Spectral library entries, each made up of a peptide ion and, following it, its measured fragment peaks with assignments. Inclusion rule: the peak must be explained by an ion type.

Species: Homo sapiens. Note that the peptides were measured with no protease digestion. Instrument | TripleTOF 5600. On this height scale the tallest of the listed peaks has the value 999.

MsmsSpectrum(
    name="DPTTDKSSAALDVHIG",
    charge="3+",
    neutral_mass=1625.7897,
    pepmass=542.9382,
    Mz=[1626.797,540.281,653.362,326.183,110.072,724.404,185.092,1414.719,465.247,352.160,213.091,536.941,974.438,425.254,969.498,540.300,1438.679,487.723,903.412,314.137,1313.657,432.211],
    rel_int=[999,399,344,267,262,208,181,176,165,157,115,101,99,87,85,71,71,66,61,60,58,56],
    label=["precursor","y5","y6","y3","immonium H","y7","a2","y14","internal LDVH","internal DVH","b2","precursor-H2O(3+)","b10","y4","y10","y11-H2O(2+)","b14","b10(2+)","b9","b3","y13","internal TDKS"]
)
ID confidence: near certain

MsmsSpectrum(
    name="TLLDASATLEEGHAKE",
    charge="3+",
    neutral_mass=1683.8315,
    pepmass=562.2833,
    Mz=[1470.705,187.145,215.138,1357.607,1013.494,1171.560,652.312,541.277,912.434,1084.532,799.364,276.151,670.308,347.192,781.358,1242.602,324.128],
    rel_int=[999,856,469,275,251,243,127,122,112,111,97,86,85,83,79,74,69],
    label=["y14","a2","b2","y13","y9","y11","y6-H2O","y5","y8","y10","y7","y2","y6","y3","y7-H2O","y12","internal EGH"]
)
ID confidence: near certain